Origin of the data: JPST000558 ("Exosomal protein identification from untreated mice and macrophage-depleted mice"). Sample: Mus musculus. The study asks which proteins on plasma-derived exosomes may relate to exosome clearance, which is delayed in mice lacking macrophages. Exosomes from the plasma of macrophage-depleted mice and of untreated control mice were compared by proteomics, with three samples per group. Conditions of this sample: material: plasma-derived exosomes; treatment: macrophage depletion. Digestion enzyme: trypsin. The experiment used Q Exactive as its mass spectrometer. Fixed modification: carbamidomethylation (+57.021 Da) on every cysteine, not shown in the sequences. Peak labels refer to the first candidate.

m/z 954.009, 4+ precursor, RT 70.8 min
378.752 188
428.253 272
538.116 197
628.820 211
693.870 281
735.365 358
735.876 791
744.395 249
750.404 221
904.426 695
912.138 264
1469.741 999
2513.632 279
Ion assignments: {"428.25": "y4", "693.87": "b13^2", "735.37": "y14^2", "744.40": "y7", "750.40": "b14^2", "904.43": "y8", "1469.74": "y14"}
Best candidate: LLIHIPGQSQPSDLLYILDVQPQGGLLCSTQPSPK
ID confidence: about even
Neutral mass: 3812.007 Da